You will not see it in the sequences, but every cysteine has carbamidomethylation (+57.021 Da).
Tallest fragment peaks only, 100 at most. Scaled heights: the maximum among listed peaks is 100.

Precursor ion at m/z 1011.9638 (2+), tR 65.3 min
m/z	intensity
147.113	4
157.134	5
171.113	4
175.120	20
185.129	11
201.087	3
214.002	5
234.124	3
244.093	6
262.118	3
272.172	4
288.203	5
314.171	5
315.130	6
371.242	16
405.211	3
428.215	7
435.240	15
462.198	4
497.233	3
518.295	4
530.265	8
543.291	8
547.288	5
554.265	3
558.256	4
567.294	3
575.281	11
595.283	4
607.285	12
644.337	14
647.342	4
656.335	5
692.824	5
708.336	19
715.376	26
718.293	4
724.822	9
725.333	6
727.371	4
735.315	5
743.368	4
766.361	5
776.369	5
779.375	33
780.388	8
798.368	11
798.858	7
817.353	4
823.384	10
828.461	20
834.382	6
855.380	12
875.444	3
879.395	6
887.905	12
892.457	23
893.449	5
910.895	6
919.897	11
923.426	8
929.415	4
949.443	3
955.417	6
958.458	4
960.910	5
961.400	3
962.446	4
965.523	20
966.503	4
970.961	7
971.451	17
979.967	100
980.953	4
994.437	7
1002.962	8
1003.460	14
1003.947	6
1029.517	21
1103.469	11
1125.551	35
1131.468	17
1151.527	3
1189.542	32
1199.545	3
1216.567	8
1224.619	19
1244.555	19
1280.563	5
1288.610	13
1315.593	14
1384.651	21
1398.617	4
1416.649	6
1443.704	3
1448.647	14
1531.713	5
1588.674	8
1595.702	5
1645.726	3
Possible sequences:
- LAENFCVCHLATGDM(ox)LR (99%)
PTMs: oxidation on M15 | Precursor mass error: +0.4 ppm | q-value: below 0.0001 | From protein: Adenylate kinase 2, mitochondrial (AK2, P54819) | Location: 35-51 | Precursor neutral mass: 2021.913 Da | Residues whose order the peaks leave open: G13-D14
Annotated peaks:
y1: 175.120
y2: 288.203
y3: 435.240
y5: 607.285
y6: 708.336
y7: 779.375
y8: 892.457
y9: 1029.517
y10: 1189.542
y10++: 595.283
y11: 1288.610
y12: 1448.647
y12++: 724.822
y13: 1595.702
y13++: 798.368
y14++: 855.380
y15++: 919.897
y16++: 955.417
b2: 185.129
b3: 314.171
b4: 428.215
b5: 575.281
b6: 735.315
b7: 834.382
b9: 1131.468
b10: 1244.555
b11: 1315.593
b12: 1416.649
b14: 1588.674
y3-CH4SO: 371.242
y5-CH4SO: 543.291
y6-CH4SO: 644.337
y7-CH4SO: 715.376
y8-CH4SO: 828.461
y8-NH3: 875.444
y9-CH4SO: 965.523
y10-CH4SO: 1125.551
y11-CH4SO: 1224.619
y12-CH4SO: 1384.651
y12-CH4SO++: 692.824
y13-CH4SO: 1531.713
y13-CH4SO++: 766.361
y14-CH4SO++: 823.384
y15-CH4SO++: 887.905
y15-H2O++: 910.895
y16-CH4SO++: 923.426
b5-NH3: 558.256
b6-NH3: 718.293
b7-NH3: 817.353
b12-H2O: 1398.617
a2: 157.134
a5: 547.288
a10: 1216.567
p-CH4SO++: 979.967
p-H2O++: 1002.962
p-NH3++: 1003.460
internal AE: 201.087
internal NF-CO: 234.124
internal EN: 244.093
internal NF: 262.118
internal AEN: 315.130
internal AENF: 462.198

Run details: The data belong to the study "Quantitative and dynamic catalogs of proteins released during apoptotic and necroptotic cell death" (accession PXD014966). Sample from Homo sapiens. Sample details: time: 3 h; method: label-free. Cleavage enzyme: trypsin. MS2 fragmentation method: HCD.